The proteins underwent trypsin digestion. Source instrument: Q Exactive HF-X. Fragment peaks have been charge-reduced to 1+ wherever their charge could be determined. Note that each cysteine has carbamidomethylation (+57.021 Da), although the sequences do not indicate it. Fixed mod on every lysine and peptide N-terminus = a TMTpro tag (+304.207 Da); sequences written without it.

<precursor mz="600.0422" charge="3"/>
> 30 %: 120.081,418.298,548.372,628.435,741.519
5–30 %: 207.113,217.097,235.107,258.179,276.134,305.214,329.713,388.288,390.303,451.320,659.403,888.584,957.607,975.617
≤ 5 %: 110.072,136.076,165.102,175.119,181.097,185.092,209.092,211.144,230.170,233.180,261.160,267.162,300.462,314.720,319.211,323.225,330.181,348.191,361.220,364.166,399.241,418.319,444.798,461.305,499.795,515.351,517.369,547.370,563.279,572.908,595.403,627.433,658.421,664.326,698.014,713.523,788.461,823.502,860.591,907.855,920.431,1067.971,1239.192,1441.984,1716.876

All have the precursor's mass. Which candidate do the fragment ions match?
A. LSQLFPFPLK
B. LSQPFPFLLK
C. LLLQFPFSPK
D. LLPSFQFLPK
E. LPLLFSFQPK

E fits best.

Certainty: firm, 99%
Assignments:
548.372: y2
120.081: immonium F
628.435: b3
418.298: b1
741.519: b4
451.320: y1
957.607: b6-18
207.113: internal FS-28
659.403: y3-17
305.214: intact tag
235.107: internal FS
390.303: a1
276.134: internal FQ
888.584: b5
217.097: internal FS-18
975.617: b6
330.181: internal LFS-18
713.523: a4
658.421: y3-18
515.351: b2
860.591: a5
211.144: internal PL
823.502: y4
348.191: internal LFS
261.160: internal LF